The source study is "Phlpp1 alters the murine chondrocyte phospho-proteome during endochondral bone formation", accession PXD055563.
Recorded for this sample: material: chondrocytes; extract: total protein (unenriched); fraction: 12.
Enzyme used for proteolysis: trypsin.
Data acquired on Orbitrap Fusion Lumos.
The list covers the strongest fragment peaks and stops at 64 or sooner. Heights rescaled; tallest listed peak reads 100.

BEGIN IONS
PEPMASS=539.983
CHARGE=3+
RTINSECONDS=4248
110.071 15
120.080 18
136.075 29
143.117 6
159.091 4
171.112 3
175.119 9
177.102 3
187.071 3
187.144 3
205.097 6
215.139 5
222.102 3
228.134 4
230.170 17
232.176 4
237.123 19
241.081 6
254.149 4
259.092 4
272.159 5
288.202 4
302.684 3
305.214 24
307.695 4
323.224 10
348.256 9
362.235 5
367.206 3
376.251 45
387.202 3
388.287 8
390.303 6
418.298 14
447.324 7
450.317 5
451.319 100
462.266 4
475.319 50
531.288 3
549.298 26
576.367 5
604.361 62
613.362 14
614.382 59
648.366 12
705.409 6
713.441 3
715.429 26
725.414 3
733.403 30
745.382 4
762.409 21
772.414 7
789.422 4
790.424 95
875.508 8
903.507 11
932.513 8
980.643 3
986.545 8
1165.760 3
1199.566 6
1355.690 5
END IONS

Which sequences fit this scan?
  (tmtpro)-AVEEGLTYK(tmtpro) (confident, 99%)

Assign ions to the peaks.
136.075  imm(Y)
143.117  internal-GL-CO
171.112  internal-GL
187.071  internal-EG
187.144  internal-LT-CO
215.139  internal-LT
241.081  internal-EE-H2O
254.149  internal-GLT-H2O
259.092  internal-EE
272.159  internal-GLT
305.214  intact tag
307.695  y2(2+)
348.256  a1
376.251  b1
447.324  a2
451.319  y1
475.319  b2
576.367  a3
604.361  b3
614.382  y2
705.409  a4
715.429  y3
733.403  b4
772.414  b5-H2O
790.424  b5
875.508  a6
903.507  b6
986.545  b7-H2O